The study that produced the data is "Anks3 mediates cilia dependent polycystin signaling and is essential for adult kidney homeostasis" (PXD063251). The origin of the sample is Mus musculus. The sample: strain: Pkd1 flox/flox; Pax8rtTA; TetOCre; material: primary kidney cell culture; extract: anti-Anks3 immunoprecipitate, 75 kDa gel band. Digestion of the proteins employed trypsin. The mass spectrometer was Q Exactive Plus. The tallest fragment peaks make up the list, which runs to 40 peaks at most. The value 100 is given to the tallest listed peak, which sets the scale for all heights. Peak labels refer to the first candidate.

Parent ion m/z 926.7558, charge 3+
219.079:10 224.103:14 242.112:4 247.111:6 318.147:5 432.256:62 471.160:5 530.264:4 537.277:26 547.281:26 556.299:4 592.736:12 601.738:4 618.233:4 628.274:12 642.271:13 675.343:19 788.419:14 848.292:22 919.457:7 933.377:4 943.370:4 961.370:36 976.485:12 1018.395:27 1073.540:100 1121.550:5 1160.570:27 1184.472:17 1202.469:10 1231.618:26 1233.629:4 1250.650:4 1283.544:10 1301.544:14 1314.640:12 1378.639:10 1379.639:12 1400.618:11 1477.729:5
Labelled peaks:
432.256 → y4
547.281 → y5
675.343 → y6
788.419 → y7
919.457 → y8
976.485 → y9
1073.540 → y10
537.277 → y10++
1160.570 → y11
1231.618 → y12
1378.639 → y13
1477.729 → y14
219.079 → b2
471.160 → b4
618.233 → b5
848.292 → b7
961.370 → b8
1018.395 → b9
1202.469 → b11
601.738 → b11++
1301.544 → b12
1400.618 → b13
530.264 → y5-NH3
1314.640 → y13-CH4SO
943.370 → b8-H2O
1184.472 → b11-H2O
592.736 → b11-H2O++
1283.544 → b12-H2O
642.271 → b12-H2O++
933.377 → a8
224.103 → internal-GPS-H2O
242.112 → internal-GPS
247.111 → internal-VM[Oxidation]
318.147 → internal-VM[Oxidation]A
1379.639 → y13 13C
Proposed sequence: SMDHFDDIGPSVVM[Oxidation]ASPGMIQN[Deamidated]GLSR
Est. probability: 99%
Not ruled out: none
Mods: oxidation on M14 and deamidation on N22; Calculated monoisotopic mass: 2777.2459 Da; Mass error: -0.1 ppm; Explained intensity: 95%; Bonds covered: 18 of 25; Order not shown by the fragments: S1-M2, D3-H4, P10-S11, G23-R26